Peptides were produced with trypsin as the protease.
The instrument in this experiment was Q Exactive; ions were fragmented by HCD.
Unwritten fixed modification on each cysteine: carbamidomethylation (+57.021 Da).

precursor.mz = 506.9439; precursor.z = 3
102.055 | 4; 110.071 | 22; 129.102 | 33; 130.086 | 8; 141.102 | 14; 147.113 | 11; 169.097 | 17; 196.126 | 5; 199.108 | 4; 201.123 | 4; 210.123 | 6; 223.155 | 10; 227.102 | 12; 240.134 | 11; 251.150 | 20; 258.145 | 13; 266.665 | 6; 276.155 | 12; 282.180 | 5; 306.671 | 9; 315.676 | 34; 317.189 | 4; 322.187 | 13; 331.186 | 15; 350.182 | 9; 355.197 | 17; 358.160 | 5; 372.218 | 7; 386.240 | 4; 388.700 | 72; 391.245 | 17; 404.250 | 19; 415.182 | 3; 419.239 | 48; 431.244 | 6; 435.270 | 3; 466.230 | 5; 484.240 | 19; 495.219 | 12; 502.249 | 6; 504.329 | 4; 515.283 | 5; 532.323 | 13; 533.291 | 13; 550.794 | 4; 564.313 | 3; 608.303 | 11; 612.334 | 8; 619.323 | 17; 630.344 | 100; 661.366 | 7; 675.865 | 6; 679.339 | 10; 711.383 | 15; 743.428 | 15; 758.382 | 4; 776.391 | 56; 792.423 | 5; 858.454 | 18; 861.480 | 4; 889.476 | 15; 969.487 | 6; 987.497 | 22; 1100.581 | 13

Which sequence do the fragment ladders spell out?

Neutral precursor mass: 1517.810 Da, from m/z 506.9439 at charge 3+.

y ions: C-terminus first, starting mass water plus a proton (19.018):
y1 147.113: +128.095 = K
y2 276.155: +129.042 = E
y3 404.250: +128.095 = K
y4 533.291: +129.041 = E
y5 630.344: +97.053 = P
y6 743.428: +113.084 = L/I
y7 858.454: +115.026 = D
y8 987.497: +129.043 = E
y9 1100.581: +113.084 = L/I
Final y -> MH+: 418.24 = a gap, not read here

From the N-terminus, the b series, with one proton (1.007) as its origin:
b2 169.097: +168.090 = a gap that may be A + P (this step gives no order)
b3 282.180: +113.083 = L/I
b4 419.239: +137.059 = H
b5 532.323: +113.084 = L/I
b6 661.366: +129.043 = E
b7 776.391: +115.025 = D
b8 889.476: +113.085 = L/I

What the steps support is <168.090>LHLEDLPEKEK; they leave the rest open. Any L could be I.

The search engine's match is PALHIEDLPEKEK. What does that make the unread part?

168.090 Da is PA, whose residues add up to 168.090.
Peptide mass: 1517.809 Da (calculated).

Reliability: very high, 99%
Fragment ions: y_5+ (630.344) | b_7++ (388.700) | b_7+ (776.391) | b_4+ (419.239) | y_5++ (315.676) | y_1-H2O+ (129.102) | y_8+ (987.497) | imm. H (110.071) | int LH (251.150) | y_3+ (404.250) | int PEKE (484.240) | y_7+ (858.454) | y_10++ (619.323) | int PEK (355.197) | a_4+ (391.245) | b_2+ (169.097) | y_6+ (743.428) | b_8+ (889.476) | b_6++ (331.186) | y_12++ (711.383) | a_2+ (141.102) | y_2-H2O+ (258.145) | y_9+ (1100.581) | y_4+ (533.291) | b_5+ (532.323) | int ALH (322.187) | y_2+ (276.155) | int HIED (495.219) | int PE (227.102) | y_1+ (147.113) | int LH-CO (223.155) | y_5-H2O++ (306.671) | y_1-NH3+ (130.086) | y_5-H2O+ (612.334) | y_6++ (372.218) | b_6+ (661.366) | y_11++ (675.865) | y_8-H2O+ (969.487) | b_5++ (266.665) | b_4++ (210.123) | y_4-H2O+ (515.283) | int IED (358.160) | b_3+ (282.180) | a_8+ (861.480) | b_7-H2O+ (758.382) | y_3-H2O+ (386.240) | int PE-CO (199.108) | a_5+ (504.329) | imm. E (102.055) | y_9++ (550.794) | int ALHI (435.270)